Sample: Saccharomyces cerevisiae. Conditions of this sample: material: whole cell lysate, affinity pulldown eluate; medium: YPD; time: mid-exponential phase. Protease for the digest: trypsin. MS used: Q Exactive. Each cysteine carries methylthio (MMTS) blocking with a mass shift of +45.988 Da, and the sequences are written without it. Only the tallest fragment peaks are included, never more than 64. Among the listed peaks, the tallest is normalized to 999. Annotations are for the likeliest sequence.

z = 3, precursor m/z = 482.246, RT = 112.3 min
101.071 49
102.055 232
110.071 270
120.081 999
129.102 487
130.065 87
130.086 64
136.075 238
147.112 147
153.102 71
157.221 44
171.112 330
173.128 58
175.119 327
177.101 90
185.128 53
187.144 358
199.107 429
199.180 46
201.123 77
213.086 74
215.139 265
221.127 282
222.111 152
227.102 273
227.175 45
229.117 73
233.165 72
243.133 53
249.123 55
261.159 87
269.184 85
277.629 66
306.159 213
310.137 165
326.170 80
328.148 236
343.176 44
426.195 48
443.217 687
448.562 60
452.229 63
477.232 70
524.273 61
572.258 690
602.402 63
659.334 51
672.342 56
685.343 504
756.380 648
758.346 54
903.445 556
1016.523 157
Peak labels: 175.119 y1 +R, 306.159 y2 +M, 443.217 y3 +H, 222.111 y3²⁺, 572.258 y4 +E, 685.343 y5 +L, 343.176 y5²⁺, 756.380 y6 +A, 903.445 y7 +F, 452.229 y7²⁺, 1016.523 y8 +L, 672.342 y11²⁺ +PET, 448.562 y11³⁺, 199.107 b2 +TP, 328.148 b3 +E, 426.195 y3-NH3, 277.629 y4-H2O²⁺, 310.137 b3-H2O, 524.273 b5-H2O, 171.112 a2, 185.128 internal-AL, 187.144 internal-TL-CO, 215.139 internal-TL, 227.102 internal-PE, 233.165 internal-LF-CO, 243.133 internal-LE, 261.159 internal-LF, 659.334 internal-PETLFA, 102.055 immonium E, 110.071 immonium H, 120.081 immonium F
Possible peptides:
1. TPETLFALEHMR (firm, 99%)
Formula: C64H101N17O19S
Calculated monoisotopic mass: 1443.7180 Da
Bond coverage: 11 of 11
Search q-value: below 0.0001
Measured neutral mass: 1443.716 Da